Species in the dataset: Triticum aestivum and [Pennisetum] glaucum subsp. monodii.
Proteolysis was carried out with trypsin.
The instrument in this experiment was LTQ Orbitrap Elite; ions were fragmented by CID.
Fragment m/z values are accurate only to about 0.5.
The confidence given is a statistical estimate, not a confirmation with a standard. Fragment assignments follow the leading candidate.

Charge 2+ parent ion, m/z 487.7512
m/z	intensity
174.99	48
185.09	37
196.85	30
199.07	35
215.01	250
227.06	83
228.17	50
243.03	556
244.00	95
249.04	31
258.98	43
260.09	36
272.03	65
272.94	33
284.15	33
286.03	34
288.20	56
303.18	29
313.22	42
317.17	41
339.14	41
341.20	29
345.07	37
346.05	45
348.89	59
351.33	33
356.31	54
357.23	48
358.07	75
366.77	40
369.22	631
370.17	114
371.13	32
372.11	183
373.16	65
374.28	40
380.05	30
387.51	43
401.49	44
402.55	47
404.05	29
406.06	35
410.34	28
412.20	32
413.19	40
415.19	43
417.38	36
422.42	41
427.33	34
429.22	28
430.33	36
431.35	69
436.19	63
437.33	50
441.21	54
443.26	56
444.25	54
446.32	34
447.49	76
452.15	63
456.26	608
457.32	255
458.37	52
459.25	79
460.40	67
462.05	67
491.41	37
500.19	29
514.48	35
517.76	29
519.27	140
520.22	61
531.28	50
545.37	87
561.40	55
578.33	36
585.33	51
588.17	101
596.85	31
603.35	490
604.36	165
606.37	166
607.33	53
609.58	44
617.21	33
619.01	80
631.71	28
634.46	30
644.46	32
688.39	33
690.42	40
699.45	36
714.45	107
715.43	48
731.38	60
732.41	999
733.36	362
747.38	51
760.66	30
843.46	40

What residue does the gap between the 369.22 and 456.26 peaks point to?
A difference of 87.04 is observed; it matches serine (S), residue mass 87.03.

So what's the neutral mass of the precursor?
(m/z − 1.00728) × 2 = 973.488 Da.

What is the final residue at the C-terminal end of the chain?
R (arginine).

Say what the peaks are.
- y3 +PPR, 369.22
- y4 +S, 456.26
- y5 +F, 603.35
- y6 +E, 732.41
- b2 +LE, 243.03
- b3 +E, 372.11
- b4 +F, 519.27
- b5 +S, 606.37
- y5-H2O, 585.33
- y6-H2O, 714.45
- y7-H2O, 843.46
- a2, 215.01
- y3 M+1, 370.17
- b3 M+1, 373.16
- y4 M+1, 457.32
- b4 M+1, 520.22
- y5 M+1, 604.36
- b5 M+1, 607.33
- y6 M+1, 733.36

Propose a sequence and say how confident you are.
LEEFSPPR (confident, 99%)

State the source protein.
NADH:flavin oxidoreductase/NADH oxidase N-terminal domain-containing protein (LOC123066736, A0A3B5XTH2, Triticum aestivum), residues 163 to 170; number of other genes with the same peptide: 6.

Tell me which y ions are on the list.
y3, y4, y5 and y6.

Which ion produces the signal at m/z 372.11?
At m/z 372.11 the ion is b3, which denotes the first 3 residues (LEE), charge 1+.

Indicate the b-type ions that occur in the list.
b2, b3, b4 and b5.